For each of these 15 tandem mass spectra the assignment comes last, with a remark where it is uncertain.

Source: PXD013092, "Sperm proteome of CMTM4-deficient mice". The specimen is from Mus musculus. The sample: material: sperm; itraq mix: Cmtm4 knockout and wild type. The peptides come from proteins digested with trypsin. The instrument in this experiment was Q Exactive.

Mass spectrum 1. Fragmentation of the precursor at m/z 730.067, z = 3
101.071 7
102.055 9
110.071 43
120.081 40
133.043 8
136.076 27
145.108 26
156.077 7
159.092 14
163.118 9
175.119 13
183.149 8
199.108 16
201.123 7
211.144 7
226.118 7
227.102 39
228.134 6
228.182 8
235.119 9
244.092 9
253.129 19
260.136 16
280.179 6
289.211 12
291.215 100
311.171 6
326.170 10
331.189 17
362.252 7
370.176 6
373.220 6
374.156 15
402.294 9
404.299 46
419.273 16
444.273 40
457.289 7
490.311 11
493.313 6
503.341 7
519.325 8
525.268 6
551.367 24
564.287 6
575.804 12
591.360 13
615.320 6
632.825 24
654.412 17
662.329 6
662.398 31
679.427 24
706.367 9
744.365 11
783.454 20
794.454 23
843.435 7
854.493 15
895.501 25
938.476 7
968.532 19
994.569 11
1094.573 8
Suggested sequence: [iTRAQ4plex]-WLPLEANPEVTN[Deamidated]QFLK[iTRAQ4plex], probability 99%
Peak identities: y1+ 291.215, y2+ 404.299, b2+ 444.273, F immonium 120.081, int. PE 227.102, y4-NH3+ 662.398, tag ion 145.108, y6+ 895.501, y3+ 551.367, y4+ 679.427, y5+ 794.454, b5+ 783.454, b7+ 968.532, b1+ 331.189, b4+ 654.412, int. PE-CO 199.108, b6+ 854.493, W immonium 159.092, y7+ 994.569, int. PEV 326.170, int. N[Deamidated]Q 244.092, E immonium 102.055, int. LP-CO 183.149, Q immonium 101.071, int. LP 211.144, int. VT 201.123, int. PLEAN 525.268

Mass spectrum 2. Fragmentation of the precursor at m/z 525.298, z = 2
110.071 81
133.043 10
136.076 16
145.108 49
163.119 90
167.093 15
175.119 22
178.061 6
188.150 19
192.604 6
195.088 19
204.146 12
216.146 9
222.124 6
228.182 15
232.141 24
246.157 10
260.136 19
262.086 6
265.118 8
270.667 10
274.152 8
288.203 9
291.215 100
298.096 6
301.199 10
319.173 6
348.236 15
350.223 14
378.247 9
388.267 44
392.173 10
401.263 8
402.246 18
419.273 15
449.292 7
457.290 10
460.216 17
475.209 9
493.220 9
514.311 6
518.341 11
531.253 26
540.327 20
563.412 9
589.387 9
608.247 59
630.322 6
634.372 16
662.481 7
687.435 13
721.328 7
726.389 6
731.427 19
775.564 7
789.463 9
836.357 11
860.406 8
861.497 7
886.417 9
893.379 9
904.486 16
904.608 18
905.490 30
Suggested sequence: [iTRAQ4plex]-DAEAVQK[iTRAQ4plex] as its M+1 isotope, probability 95%
Peak identities: y1+ 291.215, tag ion 145.108, b4+ 531.253, a1+ 232.141, b1+ 260.136, y2-NH3+ 402.246, b3+ 460.216, y2+ 419.273, y3+ 518.341, y6+ 789.463, y2-H2O+ 401.263, b5+ 630.322

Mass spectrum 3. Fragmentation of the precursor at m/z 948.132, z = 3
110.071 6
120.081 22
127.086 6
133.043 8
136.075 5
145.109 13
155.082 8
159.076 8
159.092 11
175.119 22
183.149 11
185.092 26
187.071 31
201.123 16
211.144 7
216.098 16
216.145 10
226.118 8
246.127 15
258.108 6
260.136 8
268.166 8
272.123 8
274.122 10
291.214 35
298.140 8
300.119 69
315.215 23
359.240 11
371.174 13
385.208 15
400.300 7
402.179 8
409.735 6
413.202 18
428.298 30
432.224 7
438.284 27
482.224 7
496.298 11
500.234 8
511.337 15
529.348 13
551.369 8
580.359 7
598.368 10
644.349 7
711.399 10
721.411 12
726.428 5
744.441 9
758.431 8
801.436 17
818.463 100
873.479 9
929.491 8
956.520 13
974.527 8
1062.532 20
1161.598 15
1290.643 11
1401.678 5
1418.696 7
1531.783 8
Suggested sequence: [iTRAQ4plex]-AVLTSQETLFGGSDC[Carbamidomethyl]TGNFC[Carbamidomethyl]LFK[iTRAQ4plex] as its M+2 isotope, probability 90% / [iTRAQ4plex]-AVLTSQETLFGGSDC[Carbamidomethyl]TGN[Deamidated]FC[Carbamidomethyl]LFK[iTRAQ4plex] as its M+1 isotope, probability 5%
Peak identities for the leading candidate: y1+ 291.214, b3+ 428.298, y2+ 438.284, b2+ 315.215, F immonium 120.081, b4-H2O+ 511.337, tag ion 145.109, b8-H2O+ 956.520, b4+ 529.348, y4+ 711.399, b1+ 216.145, b5-H2O+ 598.368, b7+ 873.479, b6+ 744.441, C(cam) immonium 133.043, y3+ 551.369, b8+ 974.527, a3+ 400.300, b6-H2O+ 726.428

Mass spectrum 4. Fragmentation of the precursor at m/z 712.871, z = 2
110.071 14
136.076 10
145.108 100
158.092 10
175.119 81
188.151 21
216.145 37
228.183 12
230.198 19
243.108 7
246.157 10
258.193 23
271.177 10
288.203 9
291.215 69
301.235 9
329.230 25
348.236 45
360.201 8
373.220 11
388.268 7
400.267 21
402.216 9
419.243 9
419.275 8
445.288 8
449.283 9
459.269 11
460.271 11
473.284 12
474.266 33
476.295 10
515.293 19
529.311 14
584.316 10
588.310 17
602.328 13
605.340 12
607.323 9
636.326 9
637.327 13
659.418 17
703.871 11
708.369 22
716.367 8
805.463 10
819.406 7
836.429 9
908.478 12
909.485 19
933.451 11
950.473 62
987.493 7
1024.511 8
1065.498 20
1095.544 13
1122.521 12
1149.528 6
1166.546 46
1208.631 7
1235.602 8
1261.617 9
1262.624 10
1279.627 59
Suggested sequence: [iTRAQ4plex]-LTDNQTSTMIR as its M+1 isotope, probability 99%
Peak identities: tag ion 145.108, y1+ 175.119, y8+ 950.473, y10+ 1166.546, b3+ 474.266, b1+ 258.193, y6+ 708.369, y9+ 1065.498, a1+ 230.198, b4+ 588.310, y8-NH3+ 933.451, y2-NH3+ 271.177, y1-NH3+ 158.092, y3+ 419.243, y3-NH3+ 402.216, y5+ 607.323, y7+ 836.429, y2+ 288.203, b5+ 716.367, y7-NH3+ 819.406, b8-H2O+ 987.493, y10-NH3+ 1149.528

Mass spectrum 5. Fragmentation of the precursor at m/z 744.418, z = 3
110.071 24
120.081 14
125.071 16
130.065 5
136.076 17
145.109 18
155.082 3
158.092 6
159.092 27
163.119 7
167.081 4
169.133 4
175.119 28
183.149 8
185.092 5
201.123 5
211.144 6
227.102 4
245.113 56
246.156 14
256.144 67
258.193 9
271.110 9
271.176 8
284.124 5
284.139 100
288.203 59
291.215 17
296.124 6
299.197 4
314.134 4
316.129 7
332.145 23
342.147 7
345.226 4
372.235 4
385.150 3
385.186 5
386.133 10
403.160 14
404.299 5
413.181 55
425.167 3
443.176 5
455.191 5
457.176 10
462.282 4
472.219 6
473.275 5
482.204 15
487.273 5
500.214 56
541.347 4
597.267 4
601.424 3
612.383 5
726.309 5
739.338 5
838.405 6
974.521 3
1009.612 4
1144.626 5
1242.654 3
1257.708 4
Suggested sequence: [iTRAQ4plex]-ILHVDNHIGISIAGLTADAR as its M+1 isotope, probability 40%
Peak identities: y1+ 175.119, H immonium 110.071, tag ion 145.109, y2+ 246.156, b1+ 258.193, y1-NH3+ 158.092, b7++ 487.273, y12+ 1144.626, y13+ 1257.708, y10+ 974.521

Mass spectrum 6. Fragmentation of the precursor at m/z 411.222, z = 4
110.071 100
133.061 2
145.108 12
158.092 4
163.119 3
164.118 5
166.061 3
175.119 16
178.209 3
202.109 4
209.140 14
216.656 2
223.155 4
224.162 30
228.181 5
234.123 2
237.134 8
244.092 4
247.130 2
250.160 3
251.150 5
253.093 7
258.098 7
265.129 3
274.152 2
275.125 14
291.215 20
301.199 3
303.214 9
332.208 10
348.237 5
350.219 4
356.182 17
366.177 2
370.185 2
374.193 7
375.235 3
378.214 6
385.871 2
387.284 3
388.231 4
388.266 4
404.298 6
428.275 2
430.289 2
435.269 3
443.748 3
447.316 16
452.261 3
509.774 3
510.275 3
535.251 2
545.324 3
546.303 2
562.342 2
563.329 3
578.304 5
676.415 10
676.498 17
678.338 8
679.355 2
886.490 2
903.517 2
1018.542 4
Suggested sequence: HHVLHDQNVDK[iTRAQ4plex]R, probability 99%
Peak identities: H immonium 110.071, y2++ 224.162, b3-H2O+ 356.182, y2+ 447.316, y1+ 175.119, b2+ 275.125, int. HV-CO 209.140, tag ion 145.108, int. HV 237.134, b3+ 374.193, int. HD 253.093, int. LH 251.150, y8++ 578.304, int. DQ 244.092, y7+ 1018.542, int. HVL 350.219, int. LH-CO 223.155, y5++ 388.231, y1-NH3+ 158.092, y6++ 452.261, y7++ 13C 510.275, y7++ 509.774, y6-NH3++ 443.748, y2-NH3+ 430.289, int. LHD 366.177, y3+ 562.342, y6-NH3+ 886.490, y8+++ 385.871, b6++ 370.185, y6+ 903.517

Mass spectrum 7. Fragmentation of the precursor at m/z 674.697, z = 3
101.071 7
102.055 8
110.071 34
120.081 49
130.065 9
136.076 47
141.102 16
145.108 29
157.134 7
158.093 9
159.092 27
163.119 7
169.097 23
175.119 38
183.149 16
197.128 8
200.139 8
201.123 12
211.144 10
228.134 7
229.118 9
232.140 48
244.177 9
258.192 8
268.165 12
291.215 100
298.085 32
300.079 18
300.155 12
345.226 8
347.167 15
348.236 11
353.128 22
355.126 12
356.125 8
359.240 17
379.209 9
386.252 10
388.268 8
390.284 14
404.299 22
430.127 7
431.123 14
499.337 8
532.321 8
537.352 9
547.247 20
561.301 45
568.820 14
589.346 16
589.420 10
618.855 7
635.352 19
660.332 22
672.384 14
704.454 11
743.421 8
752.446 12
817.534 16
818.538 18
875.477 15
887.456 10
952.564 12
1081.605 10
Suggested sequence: [iTRAQ4plex]-FSPLTANLM[Oxidation]NLLAEN[Deamidated]GR, probability 50%
Peak identities: F immonium 120.081, y2+ 232.140, y1+ 175.119, tag ion 145.108, y6+ 660.332, y5+ 547.247, b4+ 589.346, b7+ 875.477, y3+ 347.167, b5-H2O+ 672.384, y8+ 887.456, y1-NH3+ 158.093, b2+ 379.209, b6-H2O+ 743.421, E immonium 102.055

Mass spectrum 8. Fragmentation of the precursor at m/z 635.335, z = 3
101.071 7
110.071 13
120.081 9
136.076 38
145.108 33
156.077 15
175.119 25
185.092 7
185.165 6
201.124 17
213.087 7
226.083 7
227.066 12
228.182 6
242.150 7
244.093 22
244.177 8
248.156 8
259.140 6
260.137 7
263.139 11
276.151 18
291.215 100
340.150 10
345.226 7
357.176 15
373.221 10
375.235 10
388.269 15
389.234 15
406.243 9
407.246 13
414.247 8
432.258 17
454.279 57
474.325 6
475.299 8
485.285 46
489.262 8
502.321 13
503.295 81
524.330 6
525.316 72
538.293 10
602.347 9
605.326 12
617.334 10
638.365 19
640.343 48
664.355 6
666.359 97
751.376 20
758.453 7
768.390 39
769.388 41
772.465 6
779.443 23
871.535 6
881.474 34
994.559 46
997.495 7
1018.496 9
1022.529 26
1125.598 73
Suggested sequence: [iTRAQ4plex]-VTSAYLQDIEN[Deamidated]AYK[iTRAQ4plex], probability 99%
Peak identities: y1+ 291.215, b5+ 666.359, b4+ 503.295, y3+ 525.316, y2+ 454.279, y4+ 640.343, b4-H2O+ 485.285, y5+ 769.388, Y immonium 136.076, tag ion 145.108, b8+ 1022.529, b6+ 779.443, int. QD 244.093, y5-H2O+ 751.376, a5+ 638.365, b3+ 432.258, int. LQD 357.176, b1+ 244.177, b3-H2O+ 414.247, a4+ 475.299, Q immonium 101.071, b2+ 345.226, y7+ 997.495, int. LQ 242.150

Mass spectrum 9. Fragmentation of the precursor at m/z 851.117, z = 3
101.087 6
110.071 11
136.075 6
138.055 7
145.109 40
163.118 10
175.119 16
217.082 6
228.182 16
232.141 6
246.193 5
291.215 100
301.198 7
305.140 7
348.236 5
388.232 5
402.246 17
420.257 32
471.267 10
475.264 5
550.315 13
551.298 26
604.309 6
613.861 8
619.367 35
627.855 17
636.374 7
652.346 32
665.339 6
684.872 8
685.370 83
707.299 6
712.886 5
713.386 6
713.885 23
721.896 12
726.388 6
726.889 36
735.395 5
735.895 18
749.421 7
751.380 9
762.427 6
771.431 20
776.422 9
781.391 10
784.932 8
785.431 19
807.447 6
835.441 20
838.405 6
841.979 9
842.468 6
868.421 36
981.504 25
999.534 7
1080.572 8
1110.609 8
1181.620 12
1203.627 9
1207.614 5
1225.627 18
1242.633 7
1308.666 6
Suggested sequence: [iTRAQ4plex]-SK[iTRAQ4plex]DSEFK[iTRAQ4plex]DTVISETMEK[iTRAQ4plex] as its M+1 isotope, probability 99%
Peak identities: y1+ 291.215, b8++ 685.370, tag ion 145.109, y6+ 868.421, b9-H2O++ 726.889, b3+ 619.367, y4+ 652.346, y2+ 420.257, y3+ 551.298, y7+ 981.504, b5+ 835.441, b10++ 785.431, b9++ 735.895, y2-H2O+ 402.246, b7++ 627.855, y9+ 1181.620, y5+ 781.391, b10-H2O++ 776.422, y11++ 784.932, y8+ 1080.572, a5+ 807.447, int. SE 217.082, b1+ 232.141, int. K[iTRAQ4plex]DSE 604.309, int. K[iTRAQ4plex]DS 475.264, int. K[iTRAQ4plex]D 388.232

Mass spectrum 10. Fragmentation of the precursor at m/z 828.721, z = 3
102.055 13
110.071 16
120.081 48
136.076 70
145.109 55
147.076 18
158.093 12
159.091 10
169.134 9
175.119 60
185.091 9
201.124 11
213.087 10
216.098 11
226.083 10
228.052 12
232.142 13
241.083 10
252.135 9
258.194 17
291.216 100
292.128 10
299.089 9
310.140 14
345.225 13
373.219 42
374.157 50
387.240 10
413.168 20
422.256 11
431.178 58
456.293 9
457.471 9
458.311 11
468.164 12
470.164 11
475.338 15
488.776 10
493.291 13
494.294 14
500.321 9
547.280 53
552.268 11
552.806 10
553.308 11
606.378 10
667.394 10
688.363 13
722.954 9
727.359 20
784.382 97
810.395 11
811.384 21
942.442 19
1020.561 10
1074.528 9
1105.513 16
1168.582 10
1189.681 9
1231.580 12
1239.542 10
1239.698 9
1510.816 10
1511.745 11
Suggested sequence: [iTRAQ4plex]-RMDPLSEEEFYSQFYNQR as its M+1 isotope, probability 75%
Peak identities: Y immonium 136.076, y1+ 175.119, tag ion 145.109, b3+ 547.280, F immonium 120.081, y5+ 727.359, y7+ 942.442, y8+ 1105.513, E immonium 102.055, b9+ 1231.580, y1-NH3+ 158.093

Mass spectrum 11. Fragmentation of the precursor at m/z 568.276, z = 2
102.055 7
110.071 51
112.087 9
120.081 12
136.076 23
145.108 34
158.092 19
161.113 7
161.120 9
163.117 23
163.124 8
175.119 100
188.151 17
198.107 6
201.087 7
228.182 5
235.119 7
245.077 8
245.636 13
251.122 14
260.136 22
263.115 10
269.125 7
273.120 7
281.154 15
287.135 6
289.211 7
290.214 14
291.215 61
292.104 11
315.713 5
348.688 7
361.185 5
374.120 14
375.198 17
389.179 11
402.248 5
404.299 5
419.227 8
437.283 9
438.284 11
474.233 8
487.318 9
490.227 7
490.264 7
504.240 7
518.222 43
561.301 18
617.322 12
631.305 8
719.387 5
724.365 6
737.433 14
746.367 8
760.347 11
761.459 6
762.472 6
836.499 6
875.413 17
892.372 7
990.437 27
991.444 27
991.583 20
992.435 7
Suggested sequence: [iTRAQ4plex]-DEEIEAER as its M+1 isotope, probability 99%
Peak identities: y1+ 175.119, b3+ 518.222, tag ion 145.108, b1+ 260.136, y1-NH3+ 158.092, y7+ 875.413, y3+ 375.198, y5+ 617.322, b2+ 389.179, b5+ 760.347, R-NH3 immonium 112.087, b4+ 631.305, y6+ 746.367, E immonium 102.055, y4+ 504.240, a3+ 490.227, y2-NH3+ 287.135, a2+ 361.185

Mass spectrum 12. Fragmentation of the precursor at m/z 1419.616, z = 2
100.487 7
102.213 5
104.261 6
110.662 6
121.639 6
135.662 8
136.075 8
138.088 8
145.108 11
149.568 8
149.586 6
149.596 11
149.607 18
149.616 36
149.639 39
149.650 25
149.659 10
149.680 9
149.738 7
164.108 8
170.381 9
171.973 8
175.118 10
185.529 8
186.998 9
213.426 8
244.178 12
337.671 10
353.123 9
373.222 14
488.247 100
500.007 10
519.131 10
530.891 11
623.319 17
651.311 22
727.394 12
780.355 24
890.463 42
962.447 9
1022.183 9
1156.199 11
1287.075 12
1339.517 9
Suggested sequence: [iTRAQ4plex]-VEDYEPYPDDGMGYGDYPMLPNR as its M+1 isotope, probability 90%
Peak identities: b3+ 488.247, y7+ 890.463, b5+ 780.355, b4+ 651.311, a4+ 623.319, b2+ 373.222, b1+ 244.178, y6+ 727.394, tag ion 145.108, y1+ 175.118, Y immonium 136.075

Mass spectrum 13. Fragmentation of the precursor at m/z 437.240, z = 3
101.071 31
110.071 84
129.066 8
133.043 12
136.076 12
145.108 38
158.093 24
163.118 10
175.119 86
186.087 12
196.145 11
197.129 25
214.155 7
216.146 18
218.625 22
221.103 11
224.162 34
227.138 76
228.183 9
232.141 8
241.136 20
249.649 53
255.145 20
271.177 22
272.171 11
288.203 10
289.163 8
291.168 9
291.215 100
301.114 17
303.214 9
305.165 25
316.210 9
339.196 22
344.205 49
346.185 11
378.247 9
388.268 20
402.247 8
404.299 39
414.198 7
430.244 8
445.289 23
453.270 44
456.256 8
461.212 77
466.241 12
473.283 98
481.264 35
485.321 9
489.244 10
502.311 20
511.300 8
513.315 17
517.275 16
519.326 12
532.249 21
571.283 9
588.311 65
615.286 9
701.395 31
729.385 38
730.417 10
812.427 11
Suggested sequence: [iTRAQ4plex]-AQHQIN[Deamidated]GQLR, probability 99%
Peak identities: y4+ 473.283, y1+ 175.119, H immonium 110.071, y5+ 588.311, b2+ 344.205, a3+ 453.270, tag ion 145.108, b3+ 481.264, y6+ 701.395, Q immonium 101.071, b4++ 305.165, y1-NH3+ 158.093, y2-NH3+ 271.177, b3++ 241.136, b1+ 216.146, int. N[Deamidated]GQ 301.114, int. GQ 186.087, y7-NH3+ 812.427, y2+ 288.203, a2+ 316.210, y5-NH3+ 571.283, y4-NH3+ 456.256, int. QIN[Deamidated]G 414.198

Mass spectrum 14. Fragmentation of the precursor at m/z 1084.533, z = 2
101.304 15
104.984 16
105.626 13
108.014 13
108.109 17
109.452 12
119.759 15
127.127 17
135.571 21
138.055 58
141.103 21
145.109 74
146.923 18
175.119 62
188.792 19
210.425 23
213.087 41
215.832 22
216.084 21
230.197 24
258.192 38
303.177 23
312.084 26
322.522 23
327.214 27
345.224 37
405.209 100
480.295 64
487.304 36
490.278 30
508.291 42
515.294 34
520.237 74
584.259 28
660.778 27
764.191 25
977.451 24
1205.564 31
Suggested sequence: [iTRAQ4plex]-ISYPDLEEVQTLDDTER as its M+1 isotope, probability 99%
Peak identities: y3+ 405.209, tag ion 145.109, y4+ 520.237, a3+ 480.295, y1+ 175.119, b3+ 508.291, int. PD 213.087, b1+ 258.192, b2+ 345.224, y10+ 1205.564, b3-H2O+ 490.278, int. PDLEE 584.259, b2-H2O+ 327.214, y8+ 977.451, a1+ 230.197

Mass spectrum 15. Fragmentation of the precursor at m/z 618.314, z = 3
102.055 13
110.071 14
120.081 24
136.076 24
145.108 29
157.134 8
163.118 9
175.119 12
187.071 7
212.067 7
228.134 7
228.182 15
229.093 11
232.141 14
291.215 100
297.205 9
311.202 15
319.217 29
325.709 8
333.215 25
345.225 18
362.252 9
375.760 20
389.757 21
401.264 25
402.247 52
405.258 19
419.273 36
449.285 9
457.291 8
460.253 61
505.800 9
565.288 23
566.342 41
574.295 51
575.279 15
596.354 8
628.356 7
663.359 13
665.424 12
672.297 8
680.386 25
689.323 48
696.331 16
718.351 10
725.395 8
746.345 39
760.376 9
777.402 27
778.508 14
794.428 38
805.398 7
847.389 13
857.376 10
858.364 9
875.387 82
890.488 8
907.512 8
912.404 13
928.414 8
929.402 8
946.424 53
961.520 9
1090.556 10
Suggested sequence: [iTRAQ4plex]-SLDNN[Deamidated]GEALNNFQK[iTRAQ4plex], probability 85% / [iTRAQ4plex]-SLDN[Deamidated]NGEALNNFQK[iTRAQ4plex], probability 10%
Peak identities for the leading candidate: y1+ 291.215, b7+ 875.387, b3+ 460.253, b8+ 946.424, y2-NH3+ 402.247, b4+ 574.295, b5+ 689.323, y3+ 566.342, b6+ 746.345, y5+ 794.428, y2+ 419.273, tag ion 145.108, y5-NH3+ 777.402, y4+ 680.386, y2-H2O+ 401.264, F immonium 120.081, b2+ 345.225, b1+ 232.141, y4-NH3+ 663.359, a7+ 847.389, E immonium 102.055, int. NN 229.093, b7-H2O+ 857.376, a6+ 718.351, y8-NH3+ 1090.556, y7-NH3+ 961.520, b7-NH3+ 858.364, b5-NH3+ 672.297, b8-H2O+ 928.414, b8-NH3+ 929.402, y6-NH3+ 890.488, y6+ 907.512, int. GE 187.071, int. LN 228.134